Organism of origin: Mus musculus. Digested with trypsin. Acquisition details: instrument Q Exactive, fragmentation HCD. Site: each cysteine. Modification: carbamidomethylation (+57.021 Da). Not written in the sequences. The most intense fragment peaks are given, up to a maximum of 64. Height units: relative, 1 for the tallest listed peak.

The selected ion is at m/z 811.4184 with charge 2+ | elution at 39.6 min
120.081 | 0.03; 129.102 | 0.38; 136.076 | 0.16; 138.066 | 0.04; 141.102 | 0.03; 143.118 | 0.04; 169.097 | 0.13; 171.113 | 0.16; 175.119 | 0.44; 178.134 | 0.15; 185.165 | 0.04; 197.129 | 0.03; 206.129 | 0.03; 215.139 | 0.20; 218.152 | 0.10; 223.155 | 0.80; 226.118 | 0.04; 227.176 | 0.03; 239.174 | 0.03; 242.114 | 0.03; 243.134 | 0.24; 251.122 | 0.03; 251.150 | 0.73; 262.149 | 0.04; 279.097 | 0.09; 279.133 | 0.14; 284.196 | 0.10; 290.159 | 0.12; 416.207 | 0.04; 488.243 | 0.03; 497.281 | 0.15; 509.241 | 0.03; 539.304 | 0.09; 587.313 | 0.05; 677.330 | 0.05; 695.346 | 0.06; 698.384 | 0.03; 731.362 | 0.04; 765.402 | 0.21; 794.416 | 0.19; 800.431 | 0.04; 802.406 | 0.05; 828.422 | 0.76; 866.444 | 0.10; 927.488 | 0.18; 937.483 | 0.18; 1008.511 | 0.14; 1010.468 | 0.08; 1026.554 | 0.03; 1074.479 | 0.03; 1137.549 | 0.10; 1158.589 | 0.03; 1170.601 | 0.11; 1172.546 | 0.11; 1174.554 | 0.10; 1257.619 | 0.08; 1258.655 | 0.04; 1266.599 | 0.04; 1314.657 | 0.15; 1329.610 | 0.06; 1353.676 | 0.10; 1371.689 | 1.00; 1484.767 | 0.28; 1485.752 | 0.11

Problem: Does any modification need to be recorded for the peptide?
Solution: No, none.

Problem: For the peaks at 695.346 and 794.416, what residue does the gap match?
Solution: The step is 99.070; valine (V) has residue mass 99.068 and matches it.

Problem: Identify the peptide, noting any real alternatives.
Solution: HLGGSGSVVPGSPSLDR (99%)

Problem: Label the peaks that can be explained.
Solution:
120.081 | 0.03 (?); 129.102 | 0.38 (?); 136.076 | 0.16 (?); 138.066 | 0.04 (?); 141.102 | 0.03 (?); 143.118 | 0.04 (LG-CO internal); 169.097 | 0.13 (?); 171.113 | 0.16 (LG internal); 175.119 | 0.44 (y1); 178.134 | 0.15 (?); 185.165 | 0.04 (?); 197.129 | 0.03 (VP internal); 206.129 | 0.03 (?); 215.139 | 0.20 (?); 218.152 | 0.10 (?); 223.155 | 0.80 (a2); 226.118 | 0.04 (?); 227.176 | 0.03 (?); 239.174 | 0.03 (?); 242.114 | 0.03 (PGS internal); 243.134 | 0.24 (?); 251.122 | 0.03 (?); 251.150 | 0.73 (b2); 262.149 | 0.04 (?); 279.097 | 0.09 (?); 279.133 | 0.14 (?); 284.196 | 0.10 (?); 290.159 | 0.12 (b3-H2O); 416.207 | 0.04 (?); 488.243 | 0.03 (?); 497.281 | 0.15 (?); 509.241 | 0.03 (b6); 539.304 | 0.09 (?); 587.313 | 0.05 (y5); 677.330 | 0.05 (b8-H2O); 695.346 | 0.06 (b8); 698.384 | 0.03 (?); 731.362 | 0.04 (y7); 765.402 | 0.21 (?); 794.416 | 0.19 (b9); 800.431 | 0.04 (?); 802.406 | 0.05 (precursor-H2O++); 828.422 | 0.76 (y8); 866.444 | 0.10 (?); 927.488 | 0.18 (y9); 937.483 | 0.18 (?); 1008.511 | 0.14 (?); 1010.468 | 0.08 (?); 1026.554 | 0.03 (y10); 1074.479 | 0.03 (?); 1137.549 | 0.10 (?); 1158.589 | 0.03 (?); 1170.601 | 0.11 (y12); 1172.546 | 0.11 (?); 1174.554 | 0.10 (?); 1257.619 | 0.08 (y13); 1258.655 | 0.04 (?); 1266.599 | 0.04 (?); 1314.657 | 0.15 (y14); 1329.610 | 0.06 (?); 1353.676 | 0.10 (y15-H2O); 1371.689 | 1.00 (y15); 1484.767 | 0.28 (y16); 1485.752 | 0.11 (?)

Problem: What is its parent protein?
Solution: Tensin-1 (Tns1, E9Q0S6), residues 1457 to 1473.